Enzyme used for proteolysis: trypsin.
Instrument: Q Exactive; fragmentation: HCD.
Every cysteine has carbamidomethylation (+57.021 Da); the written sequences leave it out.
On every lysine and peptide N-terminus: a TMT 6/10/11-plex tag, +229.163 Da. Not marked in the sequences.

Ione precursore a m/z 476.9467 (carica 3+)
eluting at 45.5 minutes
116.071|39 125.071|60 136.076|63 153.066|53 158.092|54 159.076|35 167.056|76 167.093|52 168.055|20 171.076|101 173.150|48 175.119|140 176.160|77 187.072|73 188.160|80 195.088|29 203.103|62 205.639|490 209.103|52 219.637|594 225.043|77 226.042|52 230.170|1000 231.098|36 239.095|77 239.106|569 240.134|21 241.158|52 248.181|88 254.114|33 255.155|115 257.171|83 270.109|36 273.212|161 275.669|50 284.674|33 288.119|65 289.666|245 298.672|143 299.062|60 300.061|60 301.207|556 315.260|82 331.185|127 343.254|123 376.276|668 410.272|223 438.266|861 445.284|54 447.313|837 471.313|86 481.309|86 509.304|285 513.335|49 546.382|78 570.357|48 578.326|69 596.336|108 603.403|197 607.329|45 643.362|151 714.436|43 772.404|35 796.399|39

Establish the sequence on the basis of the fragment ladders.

Precursor: m/z 476.9467; charge: 3+; neutral mass: 1427.818 Da.

y ions in order from the C-terminus, measured from water plus a proton (19.018):
y1 376.276: +357.258 = K(+229.16)
y2 447.313: +71.037 = A
y3 546.382: +99.069 = V
y4 603.403: +57.021 = G
How far from the last y ion to MH+? 825.42 = an unassigned stretch

Here is the b series, read from the N-terminus and starting from a proton (1.007):
b1 301.207: +300.200 = A with the terminal +229.16
b2 438.266: +137.059 = H
b3 509.304: +71.038 = A
b4 596.336: +87.032 = S

Between the cleavages of b 596.336 and y 603.403, by the precursor mass: 230.09 = tentatively E + T, or M + V, order unknown

These singly charged ions give only part of the sequence: AHAS<gap 230.09>GVAK.

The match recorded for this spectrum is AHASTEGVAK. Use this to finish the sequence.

TE weighs 230.090, for the gap of 230.09.
Whole peptide: calculated 1427.814 Da, measured 1427.818.

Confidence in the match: 0.99
Fragment matches: [(159.08, "int AS"), (187.07, "int EG"), (203.10, "int TE-CO"), (209.10, "int HA"), (219.64, "b2(2+)"), (230.17, "tag ion"), (231.10, "int TE"), (255.16, "b3(2+)"), (270.11, "int TEG-H2O"), (273.21, "a1"), (288.12, "int TEG"), (289.67, "b4-H2O(2+)"), (298.67, "b4(2+)"), (301.21, "b1"), (376.28, "y1"), (410.27, "a2"), (438.27, "b2"), (447.31, "y2"), (481.31, "a3"), (509.30, "b3"), (546.38, "y3"), (578.33, "b4-H2O"), (596.34, "b4"), (603.40, "y4"), (714.44, "y5-H2O")]